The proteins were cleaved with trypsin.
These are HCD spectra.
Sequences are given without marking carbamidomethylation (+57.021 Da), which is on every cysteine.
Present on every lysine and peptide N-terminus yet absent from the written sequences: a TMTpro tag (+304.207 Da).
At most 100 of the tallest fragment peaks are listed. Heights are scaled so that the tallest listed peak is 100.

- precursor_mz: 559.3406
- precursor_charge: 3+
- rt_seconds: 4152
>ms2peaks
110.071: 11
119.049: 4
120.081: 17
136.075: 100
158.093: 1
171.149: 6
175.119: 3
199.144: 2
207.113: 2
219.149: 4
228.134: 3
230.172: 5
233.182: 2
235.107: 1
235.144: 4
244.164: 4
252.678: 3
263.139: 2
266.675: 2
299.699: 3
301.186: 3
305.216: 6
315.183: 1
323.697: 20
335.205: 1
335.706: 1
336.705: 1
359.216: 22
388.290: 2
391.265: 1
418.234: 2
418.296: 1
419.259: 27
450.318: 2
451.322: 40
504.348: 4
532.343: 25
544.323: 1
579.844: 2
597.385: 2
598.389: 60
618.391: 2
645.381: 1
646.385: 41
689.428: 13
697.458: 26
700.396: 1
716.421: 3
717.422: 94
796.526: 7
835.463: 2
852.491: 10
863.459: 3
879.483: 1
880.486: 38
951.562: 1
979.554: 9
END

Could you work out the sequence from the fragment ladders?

The precursor, m/z 559.3406 with charge state 3+, has neutral mass 1675.000 Da.

Reading from the C-terminal end, the y series starts at water plus a proton (19.018):
y1 451.322: +432.304 = K(+304.21)
y2 598.389: +147.067 = F
y3 697.458: +99.069 = V
y4 796.526: +99.068 = V
What is left from the last y ion to MH+: 879.48 = an open gap

b ions read from the N-terminal end; the starting point is a proton (1.007):
b1 419.259: +418.252 = N with the terminal +304.21
b2 532.343: +113.084 = L/I
b3 646.385: +114.042 = N
b4 717.422: +71.037 = A
b5 880.486: +163.064 = Y
b6 979.554: +99.068 = V
From: last b ion; to: whole peptide (MH+ - H2O); difference: 678.44 = an open gap

Spectrum assigned to NINAYVVFK (calc. 1674.995 Da). Telling L from I takes more than these masses.

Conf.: confident
Labelled peaks:
120.081,imm F
136.075,imm Y
171.149,internal VV-CO
199.144,internal VV
207.113,internal AY-CO
228.134,internal IN
235.107,internal AY
235.144,internal YV-CO
263.139,internal YV
299.699,y2 2+
305.216,whole tag
391.265,a1
419.259,b1
451.322,y1
504.348,a2
532.343,b2
598.389,y2
618.391,a3
646.385,b3
689.428,a4
697.458,y3
700.396,b4-NH3
717.422,b4
796.526,y4
852.491,a5
863.459,b5-NH3
880.486,b5
951.562,a6
979.554,b6